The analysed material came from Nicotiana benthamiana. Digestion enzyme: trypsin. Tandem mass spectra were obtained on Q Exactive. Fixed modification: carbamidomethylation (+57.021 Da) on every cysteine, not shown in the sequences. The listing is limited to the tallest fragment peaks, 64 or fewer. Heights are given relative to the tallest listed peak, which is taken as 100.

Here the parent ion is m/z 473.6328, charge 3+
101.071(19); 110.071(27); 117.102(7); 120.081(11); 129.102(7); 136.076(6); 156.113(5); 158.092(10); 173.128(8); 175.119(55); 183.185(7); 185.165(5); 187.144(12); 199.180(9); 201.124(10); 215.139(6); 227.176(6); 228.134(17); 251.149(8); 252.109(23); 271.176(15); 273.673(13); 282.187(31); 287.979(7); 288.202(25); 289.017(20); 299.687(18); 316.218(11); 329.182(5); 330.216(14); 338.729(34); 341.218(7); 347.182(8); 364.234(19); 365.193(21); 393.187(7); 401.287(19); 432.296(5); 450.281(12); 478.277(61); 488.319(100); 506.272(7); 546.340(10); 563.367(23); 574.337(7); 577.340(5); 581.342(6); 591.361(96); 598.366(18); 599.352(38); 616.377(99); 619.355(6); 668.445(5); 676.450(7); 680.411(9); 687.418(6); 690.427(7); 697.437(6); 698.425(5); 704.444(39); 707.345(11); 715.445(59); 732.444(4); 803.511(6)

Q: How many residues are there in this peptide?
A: Its length is 12 residues.

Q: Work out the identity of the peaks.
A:
175.119  y(1) +R
288.202  y(2) +L
401.287  y(3) +L
488.319  y(4) +S
616.377  y(5) +Q
715.445  y(6) +V
227.176  b(2) +LL
364.234  b(3) +H
478.277  b(4) +N
591.361  b(5) +L
704.444  b(6) +I
803.511  b(7) +V
158.092  y(1)-NH3
271.176  y(2)-NH3
598.366  y(5)-H2O
599.352  y(5)-NH3
299.687  y(5)-H2O²⁺
697.437  y(6)-H2O
698.425  y(6)-NH3
574.337  b(5)-NH3
687.418  b(6)-NH3
199.180  a(2)
450.281  a(4)
563.367  a(5)
676.450  a(6)
173.128  internal-SL-CO
201.124  internal-SL
228.134  internal-NL
251.149  internal-LH
252.109  internal-HN
329.182  internal-QSL
341.218  internal-NLI
365.193  internal-LHN
101.071  imm(Q)
110.071  imm(H)

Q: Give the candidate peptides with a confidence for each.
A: LLHNLIVQSLLR (0.99)

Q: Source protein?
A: V-type proton ATPase subunit E-like (LOC104223122, A0A1U7WEY3, Nicotiana sylvestris), residues 125 to 136 (not unique: other genes encoding it, 1).

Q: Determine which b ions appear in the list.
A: b2, b3, b4, b5, b6 and b7.

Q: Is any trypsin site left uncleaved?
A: No missed cleavages.